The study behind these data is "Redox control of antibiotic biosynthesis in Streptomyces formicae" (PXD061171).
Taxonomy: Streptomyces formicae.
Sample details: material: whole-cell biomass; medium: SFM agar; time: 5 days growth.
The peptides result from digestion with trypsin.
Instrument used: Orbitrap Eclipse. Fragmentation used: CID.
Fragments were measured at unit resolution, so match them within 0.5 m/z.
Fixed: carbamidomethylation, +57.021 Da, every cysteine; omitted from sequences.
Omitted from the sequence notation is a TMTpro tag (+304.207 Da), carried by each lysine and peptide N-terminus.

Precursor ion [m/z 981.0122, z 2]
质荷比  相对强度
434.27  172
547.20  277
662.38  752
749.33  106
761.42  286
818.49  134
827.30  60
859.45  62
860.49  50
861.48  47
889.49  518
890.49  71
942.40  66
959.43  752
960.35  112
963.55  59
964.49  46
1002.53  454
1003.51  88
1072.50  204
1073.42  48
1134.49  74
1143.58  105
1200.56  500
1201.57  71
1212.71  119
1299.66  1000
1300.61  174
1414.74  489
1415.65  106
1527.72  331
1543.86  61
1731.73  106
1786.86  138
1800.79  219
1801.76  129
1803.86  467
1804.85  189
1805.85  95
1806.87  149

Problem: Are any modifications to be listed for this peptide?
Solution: None.

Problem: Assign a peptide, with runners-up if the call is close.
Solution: ELDVGALPISDENER 99%

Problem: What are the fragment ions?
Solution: 434.27 is b1+ | 547.20 is y4+ | 662.38 is b3+ | 749.33 is y6+ | 761.42 is b4+ | 818.49 is b5+ | 889.49 is b6+ | 890.49 is b6+ 13C | 942.40 is y8-NH3+ | 959.43 is y8+ | 960.35 is y8+ 13C | 1002.53 is b7+ | 1003.51 is b7+ 13C | 1072.50 is y9+ | 1073.42 is y9+ 13C | 1143.58 is y10+ | 1200.56 is y11+ | 1201.57 is y11+ 13C | 1212.71 is b9+ | 1299.66 is y12+ | 1300.61 is y12+ 13C | 1414.74 is y13+ or b11+ | 1527.72 is y14+ | 1543.86 is b12+ | 1786.86 is b14+

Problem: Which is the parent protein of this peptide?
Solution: CBS domain-containing protein (KY5_1907c, A0A291Q607), residues 30 to 44.

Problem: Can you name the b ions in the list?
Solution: b1, b3, b4, b5, b6, b7, b9, b12 and b14.

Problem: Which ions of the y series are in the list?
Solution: y4, y6, y8, y9, y10, y11, y12 and y14.